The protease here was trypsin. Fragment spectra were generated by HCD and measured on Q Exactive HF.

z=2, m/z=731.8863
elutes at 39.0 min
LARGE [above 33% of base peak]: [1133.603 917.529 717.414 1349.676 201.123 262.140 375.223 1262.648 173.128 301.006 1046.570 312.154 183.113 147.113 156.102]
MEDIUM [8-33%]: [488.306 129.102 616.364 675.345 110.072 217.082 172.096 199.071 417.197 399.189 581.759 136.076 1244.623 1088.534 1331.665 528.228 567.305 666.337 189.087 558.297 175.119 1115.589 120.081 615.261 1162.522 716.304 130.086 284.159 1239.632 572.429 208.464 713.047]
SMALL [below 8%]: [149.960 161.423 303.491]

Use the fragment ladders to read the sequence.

The 2+ precursor ion, m/z 731.8863, has neutral mass 1461.758 Da.

y fragments, read from the C-terminus, starting with one water and one proton (19.018):
y1 147.113: +128.095 = K
y2 262.140: +115.027 = D
y3 375.223: +113.083 = L/I
y4 488.306: +113.083 = L/I
y5 616.364: +128.058 = Q
y6 717.414: +101.050 = T
y(n) 917.529: +200.115 = a gap that may be L/I + S, or T + V (this step gives no order)
y(n) 1046.570: +129.041 = E
y(n) 1133.603: +87.033 = S
y(n) 1262.648: +129.045 = E
y(n) 1349.676: +87.028 = S
Remainder from the last y ion to MH+: 113.09 = L/I

b ladder from the N-terminus, baseline proton = 1.007:
b2 201.123: +200.116 = a gap that may be L/I + S, or T + V (this step gives no order)
b4 417.197: +216.074 = a gap that may be C + L/I, or D + T, or E + S (this step gives no order)

Combined: LSESE(200.115 Da)TQLLDK. These steps give only the mass of each gap. Mass does not tell L from I, so L stands for either.

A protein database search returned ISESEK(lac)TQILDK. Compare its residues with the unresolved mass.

K(lac) accounts for the 200.115 gap (calc. 200.116).
Peptide mass: 1461.756 Da (calculated).

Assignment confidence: probable, 90%
Marked peaks: y1 147.113, y2 262.140, y3 375.223, y4 488.306, y5 616.364, y6 717.414, y7 917.529, y8 1046.570, y9 1133.603, y9²⁺ 567.305, y10 1262.648, y11 1349.676, y11²⁺ 675.345, b2 201.123, b4 417.197, y1-H2O 129.102, y1-NH3 130.086, y9-H2O 1115.589, y9-H2O²⁺ 558.297, y11-H2O 1331.665, y11-H2O²⁺ 666.337, b2-H2O 183.113, b3-H2O 312.154, b4-H2O 399.189, b5-H2O 528.228, a2 173.128, internal SE-CO 189.087, internal SE-H2O 199.071, internal SE 217.082